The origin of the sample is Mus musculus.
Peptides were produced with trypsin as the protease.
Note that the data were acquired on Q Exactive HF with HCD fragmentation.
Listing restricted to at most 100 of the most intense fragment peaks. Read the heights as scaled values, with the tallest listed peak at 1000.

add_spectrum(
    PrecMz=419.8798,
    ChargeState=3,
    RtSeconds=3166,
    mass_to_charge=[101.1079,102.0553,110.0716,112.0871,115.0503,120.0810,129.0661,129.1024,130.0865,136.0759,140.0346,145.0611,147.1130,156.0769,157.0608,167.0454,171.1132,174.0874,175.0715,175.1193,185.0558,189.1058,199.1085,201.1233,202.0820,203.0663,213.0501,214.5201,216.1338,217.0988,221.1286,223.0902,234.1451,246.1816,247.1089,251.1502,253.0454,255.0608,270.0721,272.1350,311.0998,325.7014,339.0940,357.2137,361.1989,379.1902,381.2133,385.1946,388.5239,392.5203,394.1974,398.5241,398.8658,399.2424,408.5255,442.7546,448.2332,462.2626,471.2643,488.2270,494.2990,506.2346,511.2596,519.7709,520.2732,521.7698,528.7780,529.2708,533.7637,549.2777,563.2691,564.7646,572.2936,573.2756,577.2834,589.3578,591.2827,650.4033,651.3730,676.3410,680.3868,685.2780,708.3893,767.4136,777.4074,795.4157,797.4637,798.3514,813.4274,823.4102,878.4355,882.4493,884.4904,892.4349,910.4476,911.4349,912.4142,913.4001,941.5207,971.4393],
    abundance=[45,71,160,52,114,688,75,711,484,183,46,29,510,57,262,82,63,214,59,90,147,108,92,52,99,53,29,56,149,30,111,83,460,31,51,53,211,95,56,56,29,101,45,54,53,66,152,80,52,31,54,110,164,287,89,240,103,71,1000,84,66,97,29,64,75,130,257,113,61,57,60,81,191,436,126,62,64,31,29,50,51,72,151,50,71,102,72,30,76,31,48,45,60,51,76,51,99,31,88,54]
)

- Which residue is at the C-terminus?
  Lysine (K)

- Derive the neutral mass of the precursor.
  1256.618 Da, calculated as (m/z − 1.00728) × 3.

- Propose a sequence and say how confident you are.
  NSDGSFRIFSK
Match probability: 0.99

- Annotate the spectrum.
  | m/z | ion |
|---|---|
| 147.1130 | y1 |
| 234.1451 | y2 |
| 381.2133 | y3 |
| 494.2990 | y4 |
| 650.4033 | y5 |
| 325.7014 | y5^2+ |
| 797.4637 | y6 |
| 399.2424 | y6^2+ |
| 884.4904 | y7 |
| 442.7546 | y7^2+ |
| 941.5207 | y8 |
| 471.2643 | y8^2+ |
| 528.7780 | y9^2+ |
| 572.2936 | y10^2+ |
| 202.0820 | b2 |
| 129.1024 | y1-H2O |
| 130.0865 | y1-NH3 |
| 216.1338 | y2-H2O |
| 462.2626 | y8-H2O^2+ |
| 519.7709 | y9-H2O^2+ |
| 185.0558 | b2-NH3 |
| 174.0874 | a2 |
| 145.0611 | int. GS |
| 175.0715 | int. SD-CO |
| 203.0663 | int. SD |
| 448.2332 | int. GSFR |
| 101.1079 | immonium K |
| 112.0871 | immonium R-NH3 |
| 120.0810 | immonium F |
| 520.2732 | y9-H2O^2+ M+1 |

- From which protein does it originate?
  Plasma membrane calcium-transporting ATPase 1 (Atp2b1, G5E829), residues 591 to 601.

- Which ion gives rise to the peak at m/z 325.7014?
  What appears at m/z 325.7014 is y5^2+, namely the last 5 residues (RIFSK), charge 2+.

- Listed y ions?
  y1, y2, y3, y4, y5, y6, y7, y8, y9 and y10.